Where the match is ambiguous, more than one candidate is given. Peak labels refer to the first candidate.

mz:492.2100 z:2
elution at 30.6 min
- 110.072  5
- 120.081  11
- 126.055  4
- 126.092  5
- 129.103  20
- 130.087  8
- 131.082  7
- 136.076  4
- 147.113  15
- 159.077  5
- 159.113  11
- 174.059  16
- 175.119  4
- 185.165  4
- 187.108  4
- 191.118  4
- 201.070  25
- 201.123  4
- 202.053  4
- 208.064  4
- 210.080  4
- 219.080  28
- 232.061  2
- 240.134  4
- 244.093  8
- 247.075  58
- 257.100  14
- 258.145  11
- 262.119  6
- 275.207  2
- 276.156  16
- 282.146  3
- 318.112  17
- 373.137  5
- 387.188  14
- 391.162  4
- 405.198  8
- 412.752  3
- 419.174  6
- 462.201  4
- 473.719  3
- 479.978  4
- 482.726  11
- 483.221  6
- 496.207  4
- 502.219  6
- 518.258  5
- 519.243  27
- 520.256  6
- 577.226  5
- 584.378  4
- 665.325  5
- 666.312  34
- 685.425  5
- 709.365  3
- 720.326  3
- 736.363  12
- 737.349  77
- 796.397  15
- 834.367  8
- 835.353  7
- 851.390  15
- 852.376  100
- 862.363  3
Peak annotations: 147.113 [y1]; 276.156 [y2]; 405.198 [y3]; 519.243 [y4]; 666.312 [y5]; 737.349 [y6]; 852.376 [y7]; 247.075 [b2]; 318.112 [b3]; 129.103 [y1-18]; 130.087 [y1-17]; 258.145 [y2-18]; 387.188 [y3-18]; 502.219 [y4-17]; 720.326 [y6-17]; 834.367 [y7-18]; 835.353 [y7-17]; 219.080 [a2]; 244.093 [internal NQ(deam)]; 262.119 [internal FN]; 373.137 [internal NQ(deam)E]; 391.162 [internal FNQ(deam)]; 462.201 [internal AFNQ(deam)]; 120.081 [imm. F]
Match: MDAFNQ(deam)EK
Assignment confidence: probable, 95%
Modified residues: deamidation on Q6; Formula: C41H62N10O16S; Monoisotopic mass: 982.4066 Da; Matched intensity: 66%; Backbone bonds with an ion: 7 of 7; Taxon: Homo sapiens; Residues whose order the peaks leave open: none

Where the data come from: Material from Homo sapiens was analysed. Peptides were generated by digestion with trypsin. Tandem mass spectra were obtained by HCD.